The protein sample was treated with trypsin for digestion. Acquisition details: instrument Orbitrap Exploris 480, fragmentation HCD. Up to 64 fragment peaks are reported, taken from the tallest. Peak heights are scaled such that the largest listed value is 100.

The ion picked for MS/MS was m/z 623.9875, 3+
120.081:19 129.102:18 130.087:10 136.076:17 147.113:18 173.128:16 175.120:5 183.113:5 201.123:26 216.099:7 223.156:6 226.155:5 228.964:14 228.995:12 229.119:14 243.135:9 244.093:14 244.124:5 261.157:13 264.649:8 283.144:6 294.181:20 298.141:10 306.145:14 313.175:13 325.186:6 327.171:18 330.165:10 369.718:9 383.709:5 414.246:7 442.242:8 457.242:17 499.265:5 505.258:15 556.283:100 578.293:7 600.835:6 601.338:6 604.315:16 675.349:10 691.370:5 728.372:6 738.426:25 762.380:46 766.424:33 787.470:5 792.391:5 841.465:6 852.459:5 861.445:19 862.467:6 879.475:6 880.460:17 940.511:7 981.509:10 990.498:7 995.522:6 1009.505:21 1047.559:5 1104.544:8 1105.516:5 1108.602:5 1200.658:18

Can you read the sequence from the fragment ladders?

Precursor (3+) at m/z 623.9875: neutral mass 1868.941 Da.

From the C-terminus, the y series, with water plus one proton (19.018) as its origin:
y1 147.113: +128.095 = K
y2 294.181: +147.068 = F
y3 457.242: +163.061 = Y
y4 604.315: +147.073 = F
y5 675.349: +71.034 = A
y6 762.380: +87.031 = S
y7 861.445: +99.065 = V
y8 990.498: +129.053 = E
y9 1104.544: +114.046 = N
MH+ minus the last y ion: 765.40 = an unassigned stretch

Beginning at a proton (1.007), read the b ions from the N-terminus:
b 442.242: +441.235 = an unassigned stretch
b 499.265: +57.023 = G
b 556.283: +57.018 = G
b 766.424: +210.141 = a mass that would fit L/I + P
b 880.460: +114.036 = N
b 1009.505: +129.045 = E

Putting the steps together: [441.235 Da]GG[210.141 Da]NEVSAFYFK. This is not a full sequence.

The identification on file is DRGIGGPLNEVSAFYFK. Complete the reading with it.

441.235 Da is DRGI, whose residues add up to 441.234.
210.141 Da is PL, whose residues add up to 210.137.
Total: 1868.942 Da calculated, 1868.941 Da from the precursor.

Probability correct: 99%
Annotation:
y1: 147.113
y2: 294.181
y3: 457.242
y4: 604.315
y5: 675.349
y6: 762.380
y7: 861.445
y8: 990.498
y9: 1104.544
b4: 442.242
b5: 499.265
b6: 556.283
b7^2: 327.171
b8: 766.424
b8^2: 383.709
b9: 880.460
b10: 1009.505
b10^2: 505.258
y1-H2O: 129.102
y1-NH3: 130.087
b9-H2O: 862.467
a4: 414.246
a8: 738.426
a10: 981.509
int EV-CO: 201.123
int NE-CO: 216.099
int EV: 229.119
int NE: 244.093
int SAF: 306.145
int PLN: 325.186
immonium F: 120.081
immonium Y: 136.076